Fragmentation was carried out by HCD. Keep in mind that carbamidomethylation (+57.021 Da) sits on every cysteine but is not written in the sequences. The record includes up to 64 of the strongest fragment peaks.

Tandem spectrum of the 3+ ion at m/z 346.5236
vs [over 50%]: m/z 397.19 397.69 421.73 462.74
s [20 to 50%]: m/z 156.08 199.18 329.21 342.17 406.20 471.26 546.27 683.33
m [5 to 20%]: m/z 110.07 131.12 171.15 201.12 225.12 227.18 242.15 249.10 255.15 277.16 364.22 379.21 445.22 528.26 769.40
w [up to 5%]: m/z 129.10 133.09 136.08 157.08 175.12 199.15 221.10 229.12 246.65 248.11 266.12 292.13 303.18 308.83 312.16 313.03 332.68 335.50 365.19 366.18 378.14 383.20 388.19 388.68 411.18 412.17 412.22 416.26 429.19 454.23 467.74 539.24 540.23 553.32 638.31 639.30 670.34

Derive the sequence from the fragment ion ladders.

Precursor (3+) at m/z 346.5236: neutral mass 1036.549 Da.

The y series is read from the C-terminus and starts from water plus a proton (19.018):
y1 156.08: +137.06 = H
y2 255.15: +99.07 = V
y3 383.20: +128.05 = Q
y4 546.27: +163.07 = Y
y5 683.33: +137.06 = H
From the final y ion to the whole peptide (MH+): 354.23 = an unread stretch

Putting the steps together: {354.23}HYQVH. This is not a full sequence.

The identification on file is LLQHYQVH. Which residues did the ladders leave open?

LLQ accounts for the 354.23 gap (calc. 354.227).
The whole peptide comes to 1036.545 Da, against 1036.549 measured.

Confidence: 0.99
Peak identities: immonium H at 110.07, immonium Y at 136.08, y1 at 156.08, y1 M+1 at 157.08, a2 at 199.18, b2 at 227.18, internal-LQ at 242.15, b4(2+) at 246.65, y2 at 255.15, internal-QH at 266.12, internal-YQ at 292.13, y7(3+) at 308.83, y5(2+) at 342.17, y3-18 at 365.19, y3-17 at 366.18, internal-LQH at 379.21, y3 at 383.20, y6-17(2+) at 397.69, y6(2+) at 406.20, internal-QHY at 429.19, y7-17(2+) at 454.23, y7(2+) at 462.74, y4-18 at 528.26, y4 at 546.27, y5 at 683.33